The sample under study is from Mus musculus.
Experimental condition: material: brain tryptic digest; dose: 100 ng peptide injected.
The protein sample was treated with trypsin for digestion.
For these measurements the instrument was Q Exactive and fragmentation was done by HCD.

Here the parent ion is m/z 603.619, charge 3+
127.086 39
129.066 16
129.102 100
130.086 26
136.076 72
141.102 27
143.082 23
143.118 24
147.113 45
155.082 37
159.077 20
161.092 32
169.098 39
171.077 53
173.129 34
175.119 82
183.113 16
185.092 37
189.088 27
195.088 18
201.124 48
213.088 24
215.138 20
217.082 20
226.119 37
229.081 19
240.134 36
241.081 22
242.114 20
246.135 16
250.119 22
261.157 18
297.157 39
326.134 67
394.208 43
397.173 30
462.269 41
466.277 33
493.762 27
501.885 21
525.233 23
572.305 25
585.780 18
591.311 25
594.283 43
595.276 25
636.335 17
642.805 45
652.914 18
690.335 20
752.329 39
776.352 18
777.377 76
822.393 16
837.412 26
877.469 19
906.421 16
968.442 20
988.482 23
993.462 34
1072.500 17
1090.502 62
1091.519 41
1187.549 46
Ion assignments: [(175.119, "y1"), (226.119, "int(AGP)"), (229.081, "b2"), (240.134, "int(PAA)"), (297.157, "int(PAAG)"), (326.134, "b3"), (394.208, "int(PAAGP)"), (397.173, "b4"), (462.269, "y4"), (525.233, "b6"), (591.311, "y5"), (594.283, "y11++"), (642.805, "y12++"), (777.377, "y7"), (906.421, "y8"), (993.462, "y9"), (1072.500, "y10-H2O"), (1090.502, "y10"), (1187.549, "y11")]
Proposed peptide: [+42.0106]-ADPAAGPPPSEGEESTVR
Reliability: 0.99
Close rivals: -
Modified residues: acetylation on the N-terminus
Formula: C75H117N21O31
Calculated monoisotopic mass: 1807.8224 Da
Matched intensity: 38%
Cleavages seen: 12 of 17
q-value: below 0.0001
Protein's organism: Mus musculus
Precursor neutral mass: 1807.835 Da